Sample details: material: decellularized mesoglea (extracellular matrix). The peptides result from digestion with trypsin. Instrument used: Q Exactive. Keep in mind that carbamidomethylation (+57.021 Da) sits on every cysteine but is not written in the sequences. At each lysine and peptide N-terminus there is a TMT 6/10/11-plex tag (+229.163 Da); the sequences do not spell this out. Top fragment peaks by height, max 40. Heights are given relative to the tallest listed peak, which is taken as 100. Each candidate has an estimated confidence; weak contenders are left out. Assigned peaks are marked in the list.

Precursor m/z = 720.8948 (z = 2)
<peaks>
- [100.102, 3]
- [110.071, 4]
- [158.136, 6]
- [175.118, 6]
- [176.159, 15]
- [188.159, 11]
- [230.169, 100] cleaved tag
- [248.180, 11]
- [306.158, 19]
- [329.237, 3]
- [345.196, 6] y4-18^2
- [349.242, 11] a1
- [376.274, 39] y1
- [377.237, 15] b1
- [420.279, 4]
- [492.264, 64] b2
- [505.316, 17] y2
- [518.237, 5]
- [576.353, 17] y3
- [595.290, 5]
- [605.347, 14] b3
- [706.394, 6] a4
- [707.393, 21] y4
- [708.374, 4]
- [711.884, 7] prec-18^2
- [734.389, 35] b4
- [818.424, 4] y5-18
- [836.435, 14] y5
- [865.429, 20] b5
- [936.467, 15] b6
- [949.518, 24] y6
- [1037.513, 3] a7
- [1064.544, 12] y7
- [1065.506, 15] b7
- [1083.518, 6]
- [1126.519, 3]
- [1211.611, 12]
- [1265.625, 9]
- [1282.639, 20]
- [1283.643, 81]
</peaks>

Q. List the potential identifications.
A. FDLEMAEK (very high, 99%)

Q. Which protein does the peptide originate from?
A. RWD domain-containing protein 1 (NEMVEDRAFT_v1g36131, A7RPH3), residues 163 to 170.

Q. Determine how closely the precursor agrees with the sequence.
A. The theoretical m/z is 720.8941, which gives an error of +1.0 ppm.

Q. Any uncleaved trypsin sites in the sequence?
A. None present.